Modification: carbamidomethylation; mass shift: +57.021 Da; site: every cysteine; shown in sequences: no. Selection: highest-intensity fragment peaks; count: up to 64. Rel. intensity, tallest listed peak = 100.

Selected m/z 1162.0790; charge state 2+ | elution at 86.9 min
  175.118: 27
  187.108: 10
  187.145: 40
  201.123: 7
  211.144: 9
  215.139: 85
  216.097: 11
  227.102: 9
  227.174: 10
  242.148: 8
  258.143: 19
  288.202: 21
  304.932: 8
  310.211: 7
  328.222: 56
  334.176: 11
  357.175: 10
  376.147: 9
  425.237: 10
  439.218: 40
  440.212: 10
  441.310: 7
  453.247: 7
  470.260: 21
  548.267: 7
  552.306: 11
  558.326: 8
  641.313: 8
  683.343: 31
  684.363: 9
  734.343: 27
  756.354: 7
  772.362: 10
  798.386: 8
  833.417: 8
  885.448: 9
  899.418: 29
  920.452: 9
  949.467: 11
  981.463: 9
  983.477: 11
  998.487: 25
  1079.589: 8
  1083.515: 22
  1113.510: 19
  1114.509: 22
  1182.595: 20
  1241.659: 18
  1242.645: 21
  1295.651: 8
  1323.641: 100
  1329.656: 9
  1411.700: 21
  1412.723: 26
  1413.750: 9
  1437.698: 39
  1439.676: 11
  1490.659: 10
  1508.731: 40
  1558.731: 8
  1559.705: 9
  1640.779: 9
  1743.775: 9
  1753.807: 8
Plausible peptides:
* TLIIENMANPLDVTDMLYEK | very strong, 99%
Calculated monoisotopic mass: 2322.1487 Da
Bond coverage: 13 of 19
From protein: Caspase-2 (DPMN_159223, A0A9D4EKN5)
Protein positions: 14-33
Organism: Dreissena polymorpha
Interpreted peaks: {"a2": 187.145, "VT internal": 201.123, "PL internal": 211.144, "b2": 215.139, "LI internal": 227.174, "y2-H2O": 258.143, "b3-H2O": 310.211, "b3": 328.222, "IEN internal": 357.175, "PLDV internal": 425.237, "y3": 439.218, "NPLD internal": 440.212, "b4": 441.310, "IIEN internal": 470.260, "y4": 552.306, "PLDVTD internal": 641.313, "y5": 683.343, "y7": 899.418, "y8-NH3": 981.463, "b9-NH3": 983.477, "y8": 998.487, "y9": 1113.510, "y9 M+1": 1114.509, "y11": 1323.641, "y12": 1437.698, "y13": 1508.731, "y15": 1753.807}

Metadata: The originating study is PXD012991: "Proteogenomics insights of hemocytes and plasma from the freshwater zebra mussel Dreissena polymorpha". The sample was prepared from Dreissena polymorpha. Proteins were subjected to digestion with trypsin. Tandem mass spectra were obtained on Q Exactive.